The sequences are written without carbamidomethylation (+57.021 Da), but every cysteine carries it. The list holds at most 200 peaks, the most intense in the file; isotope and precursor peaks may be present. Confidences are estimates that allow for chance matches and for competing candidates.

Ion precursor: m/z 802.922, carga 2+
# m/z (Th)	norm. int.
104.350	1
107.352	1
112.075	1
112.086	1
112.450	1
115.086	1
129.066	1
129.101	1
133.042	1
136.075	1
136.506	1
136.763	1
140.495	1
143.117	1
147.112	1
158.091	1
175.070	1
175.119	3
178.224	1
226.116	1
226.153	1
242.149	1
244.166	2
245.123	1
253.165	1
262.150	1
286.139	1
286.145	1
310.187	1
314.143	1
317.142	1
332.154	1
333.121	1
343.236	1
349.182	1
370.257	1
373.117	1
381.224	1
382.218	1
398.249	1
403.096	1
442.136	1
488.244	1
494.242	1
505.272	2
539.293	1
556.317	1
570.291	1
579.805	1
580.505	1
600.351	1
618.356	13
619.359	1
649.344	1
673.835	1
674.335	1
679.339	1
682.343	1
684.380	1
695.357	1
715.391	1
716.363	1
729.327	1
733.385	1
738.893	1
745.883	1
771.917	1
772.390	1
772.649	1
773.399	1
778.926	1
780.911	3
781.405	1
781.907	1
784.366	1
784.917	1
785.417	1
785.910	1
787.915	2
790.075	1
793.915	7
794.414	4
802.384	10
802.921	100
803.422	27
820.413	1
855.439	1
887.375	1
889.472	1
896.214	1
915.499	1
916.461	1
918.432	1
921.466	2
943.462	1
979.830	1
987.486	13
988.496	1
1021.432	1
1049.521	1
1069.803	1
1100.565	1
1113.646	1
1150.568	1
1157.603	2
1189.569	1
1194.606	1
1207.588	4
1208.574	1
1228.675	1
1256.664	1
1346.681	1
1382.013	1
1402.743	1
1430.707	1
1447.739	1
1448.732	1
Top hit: AGLRGTQTSDIGVSSR
Estimated probability: 0.99
Alternative assignments: none
Mods: none | Bond coverage: 14 of 15 | Order not fixed by the main ion series: A1-G2
Fragment ions: 112.086 imm(R-NH3), 129.066 b2+, 158.091 y1-NH3+, 175.070 SS internal, 175.119 y1+, 242.149 b3+, 245.123 y2-NH3+, 262.150 y2+, 286.139 DIG internal, 317.142 QTS internal, 332.154 y3-NH3+, 349.182 y3+, 370.257 a4+, 381.224 b4-NH3+, 398.249 b4+, 488.244 y5-NH3+, 494.242 b10++, 505.272 y5+, 539.293 b6-NH3+, 556.317 b6+, 570.291 b12-H2O++, 600.351 y6-H2O+, 618.356 y6+, 619.359 y6+ isotope, 673.835 y13-NH3++, 674.335 y13-NH3++ isotope, 682.343 y13++, 684.380 b7+, 716.363 y7-NH3+, 733.385 y7+, 738.893 y14++, 785.417 b8+, 793.915 parent-H2O++, 794.414 parent-H2O++ isotope, 802.921 parent++, 803.422 parent++ isotope, 820.413 y8+, 855.439 b9-NH3+, 921.466 y9+, 987.486 b10+, 988.496 b10+ isotope, 1049.521 y10+, 1100.565 b11+, 1150.568 y11+, 1157.603 b12+, 1189.569 y12-H2O+, 1207.588 y12+, 1256.664 b13+, 1346.681 y13-NH3+, 1430.707 b15+

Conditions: Recorded for this sample: run type: standard. Fragmentation used: HCD. Source: synthetic peptides.